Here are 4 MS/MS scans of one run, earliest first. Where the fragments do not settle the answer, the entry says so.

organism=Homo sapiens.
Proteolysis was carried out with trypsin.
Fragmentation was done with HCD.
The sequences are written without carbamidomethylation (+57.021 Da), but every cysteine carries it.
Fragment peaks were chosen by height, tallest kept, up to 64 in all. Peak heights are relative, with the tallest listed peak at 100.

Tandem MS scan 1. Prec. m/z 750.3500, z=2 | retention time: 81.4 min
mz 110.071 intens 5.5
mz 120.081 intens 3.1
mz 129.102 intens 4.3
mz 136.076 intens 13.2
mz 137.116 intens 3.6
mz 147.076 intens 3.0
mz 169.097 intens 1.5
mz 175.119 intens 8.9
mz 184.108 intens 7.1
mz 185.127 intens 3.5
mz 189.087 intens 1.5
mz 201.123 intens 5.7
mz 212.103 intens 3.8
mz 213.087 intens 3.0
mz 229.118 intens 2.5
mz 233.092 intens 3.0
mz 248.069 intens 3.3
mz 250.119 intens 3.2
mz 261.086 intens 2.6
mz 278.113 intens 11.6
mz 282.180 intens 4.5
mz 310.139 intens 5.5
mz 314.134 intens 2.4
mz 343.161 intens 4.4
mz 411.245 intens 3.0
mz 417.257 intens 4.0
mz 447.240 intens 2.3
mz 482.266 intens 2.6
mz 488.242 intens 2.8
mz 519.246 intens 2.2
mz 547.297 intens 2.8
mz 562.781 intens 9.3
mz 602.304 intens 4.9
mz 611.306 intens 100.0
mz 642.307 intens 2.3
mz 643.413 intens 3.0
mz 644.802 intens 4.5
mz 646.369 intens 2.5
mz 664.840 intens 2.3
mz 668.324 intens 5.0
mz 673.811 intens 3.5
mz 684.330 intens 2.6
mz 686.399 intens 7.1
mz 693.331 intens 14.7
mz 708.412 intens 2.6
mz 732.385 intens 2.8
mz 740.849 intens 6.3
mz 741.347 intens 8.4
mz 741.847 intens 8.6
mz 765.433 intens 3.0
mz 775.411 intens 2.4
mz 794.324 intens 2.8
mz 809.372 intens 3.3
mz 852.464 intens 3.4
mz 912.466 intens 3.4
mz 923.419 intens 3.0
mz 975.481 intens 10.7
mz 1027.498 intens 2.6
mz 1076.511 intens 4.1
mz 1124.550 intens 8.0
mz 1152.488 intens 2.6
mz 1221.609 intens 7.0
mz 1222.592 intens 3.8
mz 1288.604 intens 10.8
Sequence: YNPPDHEVVAMAR via the M+1 peak, likely, 80%; else YN[+0.9840]PPDHEVVAMAR, long shot, 10%
Annotation (top candidate):
110.07 imm(H)
136.08 imm(Y)
175.12 y1
184.11 NP-CO internal
201.12 EV-CO internal
212.10 NP internal
213.09 PD internal
229.12 EV internal
250.12 a2
261.09 b2-NH3
278.11 b2
310.14 PPD internal
547.30 y5
562.78 y10++
602.30 y11-H2O++
611.31 y11++
646.37 y6
668.32 y12++
740.85 precursor-H2O++
741.35 precursor-NH3++
741.85 precursor-NH3++ M+1
775.41 y7
912.47 y8
1027.50 y9
1124.55 y10
1221.61 y11

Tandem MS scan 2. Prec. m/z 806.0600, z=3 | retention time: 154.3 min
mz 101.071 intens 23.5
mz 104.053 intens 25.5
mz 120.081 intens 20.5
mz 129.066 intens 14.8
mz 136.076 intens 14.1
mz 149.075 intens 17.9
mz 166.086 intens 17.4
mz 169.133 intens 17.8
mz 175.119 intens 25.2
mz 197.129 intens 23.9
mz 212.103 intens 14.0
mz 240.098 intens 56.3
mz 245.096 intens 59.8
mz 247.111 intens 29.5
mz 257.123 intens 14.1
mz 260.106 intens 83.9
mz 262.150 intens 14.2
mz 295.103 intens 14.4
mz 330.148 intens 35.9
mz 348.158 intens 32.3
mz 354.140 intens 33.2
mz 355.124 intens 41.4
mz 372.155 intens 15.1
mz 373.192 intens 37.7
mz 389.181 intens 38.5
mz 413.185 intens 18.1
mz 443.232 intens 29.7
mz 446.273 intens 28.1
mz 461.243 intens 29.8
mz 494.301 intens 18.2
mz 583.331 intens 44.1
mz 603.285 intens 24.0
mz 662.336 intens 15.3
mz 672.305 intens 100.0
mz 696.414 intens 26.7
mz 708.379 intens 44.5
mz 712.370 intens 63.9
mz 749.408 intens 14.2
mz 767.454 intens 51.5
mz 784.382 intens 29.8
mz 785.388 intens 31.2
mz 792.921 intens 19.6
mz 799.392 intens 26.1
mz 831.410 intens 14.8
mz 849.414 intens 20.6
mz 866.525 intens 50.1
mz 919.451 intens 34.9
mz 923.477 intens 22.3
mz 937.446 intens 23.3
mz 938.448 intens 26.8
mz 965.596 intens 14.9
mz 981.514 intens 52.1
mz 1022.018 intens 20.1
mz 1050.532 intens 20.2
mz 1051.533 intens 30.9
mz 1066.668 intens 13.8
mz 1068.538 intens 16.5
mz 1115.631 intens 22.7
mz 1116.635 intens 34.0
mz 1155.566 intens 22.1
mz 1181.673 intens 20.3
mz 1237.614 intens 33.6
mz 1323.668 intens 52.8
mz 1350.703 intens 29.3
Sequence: QQN[+0.9840]AQGGFSSTQDTVVALHALSR, likely, 65%; else Q[+0.9840]QNAQGGFSSTQDTVVALHALSR, long shot, 10%; else QQ[+0.9840]NAQGGFSSTQDTVVALHALSR, long shot, 5%
Species: Homo sapiens
Annotation (top candidate):
101.07 a1
120.08 imm(F)
175.12 y1
240.10 b2-NH3
257.12 b2
262.15 y2
354.14 b3-H2O
355.12 b3-NH3
372.16 b3
446.27 y4
583.33 y5
696.41 y6
749.41 y14++
767.45 y7
792.92 y15++
866.53 y8
923.48 y18++
965.60 y9
1181.67 y11

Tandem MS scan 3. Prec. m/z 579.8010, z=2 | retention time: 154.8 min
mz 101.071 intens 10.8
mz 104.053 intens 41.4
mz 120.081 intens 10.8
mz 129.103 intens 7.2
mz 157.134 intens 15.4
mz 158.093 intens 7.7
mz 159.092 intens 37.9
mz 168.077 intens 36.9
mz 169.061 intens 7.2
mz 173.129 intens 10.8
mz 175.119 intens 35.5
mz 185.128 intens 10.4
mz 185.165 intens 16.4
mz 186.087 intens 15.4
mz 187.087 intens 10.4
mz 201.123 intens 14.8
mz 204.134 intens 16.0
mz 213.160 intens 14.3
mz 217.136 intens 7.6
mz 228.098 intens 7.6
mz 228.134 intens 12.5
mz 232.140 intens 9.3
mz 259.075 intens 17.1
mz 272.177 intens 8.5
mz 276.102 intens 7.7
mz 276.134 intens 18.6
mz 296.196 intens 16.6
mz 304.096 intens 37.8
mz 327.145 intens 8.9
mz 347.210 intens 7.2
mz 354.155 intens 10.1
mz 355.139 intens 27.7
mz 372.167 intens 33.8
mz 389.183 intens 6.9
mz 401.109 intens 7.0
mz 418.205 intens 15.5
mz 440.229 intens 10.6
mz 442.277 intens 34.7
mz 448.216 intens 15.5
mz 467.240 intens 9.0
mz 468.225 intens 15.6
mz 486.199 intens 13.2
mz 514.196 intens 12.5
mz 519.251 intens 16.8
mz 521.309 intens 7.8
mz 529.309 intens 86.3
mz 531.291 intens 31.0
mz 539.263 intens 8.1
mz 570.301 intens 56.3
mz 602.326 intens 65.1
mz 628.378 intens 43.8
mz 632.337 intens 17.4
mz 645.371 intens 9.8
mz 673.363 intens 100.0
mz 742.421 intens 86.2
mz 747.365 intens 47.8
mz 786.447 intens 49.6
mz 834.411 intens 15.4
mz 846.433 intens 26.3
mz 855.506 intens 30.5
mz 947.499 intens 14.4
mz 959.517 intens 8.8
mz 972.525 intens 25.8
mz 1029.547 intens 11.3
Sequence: QGWLAALQDR via the M+1 peak, very likely, 90%
Monoisotopic mass: 1156.5989 Da; Species: Homo sapiens; Order not shown by the fragments: Q8-D9
Annotation:
101.07 a1
157.13 LA-CO internal
158.09 a2
159.09 imm(W)
168.08 b2-H2O
169.06 b2-NH3
175.12 y1
185.13 LA internal
186.09 b2
354.16 b3-H2O
355.14 b3-NH3
372.17 b3
418.21 y3
467.24 b4-H2O
468.23 b4-NH3
531.29 y4
539.26 b5-NH3
570.30 precursor-H2O++
602.33 y5
673.36 y6
786.45 y7
972.53 y8
1029.55 y9

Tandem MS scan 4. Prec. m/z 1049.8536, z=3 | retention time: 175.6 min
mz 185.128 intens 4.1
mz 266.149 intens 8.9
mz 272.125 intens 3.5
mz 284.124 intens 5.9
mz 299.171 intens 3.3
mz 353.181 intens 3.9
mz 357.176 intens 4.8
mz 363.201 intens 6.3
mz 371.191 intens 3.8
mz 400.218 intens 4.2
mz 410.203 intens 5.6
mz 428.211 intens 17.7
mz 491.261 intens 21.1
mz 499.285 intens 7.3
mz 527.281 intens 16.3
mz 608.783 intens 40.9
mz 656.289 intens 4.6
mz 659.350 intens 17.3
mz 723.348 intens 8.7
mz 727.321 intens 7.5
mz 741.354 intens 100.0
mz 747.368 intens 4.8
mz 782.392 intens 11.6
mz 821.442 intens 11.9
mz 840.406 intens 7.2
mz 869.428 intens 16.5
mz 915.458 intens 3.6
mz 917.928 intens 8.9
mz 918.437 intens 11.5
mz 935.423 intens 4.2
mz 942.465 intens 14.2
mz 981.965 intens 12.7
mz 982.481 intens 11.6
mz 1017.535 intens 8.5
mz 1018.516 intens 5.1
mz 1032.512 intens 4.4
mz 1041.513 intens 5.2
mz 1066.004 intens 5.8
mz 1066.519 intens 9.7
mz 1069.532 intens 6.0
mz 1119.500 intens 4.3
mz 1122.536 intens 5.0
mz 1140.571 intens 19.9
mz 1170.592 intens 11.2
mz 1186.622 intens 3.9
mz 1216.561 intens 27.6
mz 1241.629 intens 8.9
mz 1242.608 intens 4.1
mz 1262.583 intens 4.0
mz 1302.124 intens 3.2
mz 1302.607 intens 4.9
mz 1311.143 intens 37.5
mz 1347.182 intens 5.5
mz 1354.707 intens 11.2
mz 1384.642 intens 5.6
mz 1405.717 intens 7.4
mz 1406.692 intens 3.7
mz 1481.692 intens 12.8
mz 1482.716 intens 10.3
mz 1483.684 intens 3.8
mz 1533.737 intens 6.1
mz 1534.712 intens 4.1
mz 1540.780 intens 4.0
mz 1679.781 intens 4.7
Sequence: EAAVGVPPPAQPAPGEPTPPAPPSPDWTSSSR, very likely, 90%
Monoisotopic mass: 3146.5309 Da; Species: Homo sapiens; Order not shown by the fragments: E1-A3, P7-Q11, P12-A13, P14-E16, P17-T18, P20-A21, P23-S24, P25-D26, W27-R32
Annotation:
266.15 PPA internal
272.13 b3
284.12 PGE internal
299.17 AAVG internal
353.18 b4-H2O
363.20 PPPA internal
371.19 b4
400.22 a5
410.20 b5-H2O
428.21 b5
491.26 PPPAQ internal
499.29 a6
527.28 b6
608.78 y11++
723.35 y6
741.35 y14++
840.41 y16++
935.42 y8
981.97 y19++
1017.54 b11
1066.00 y21++
1119.50 y10
1216.56 y11
1302.12 y26-H2O++
1302.61 y26-NH3++
1311.14 y26++
1384.64 y13
1481.69 y14
1679.78 y16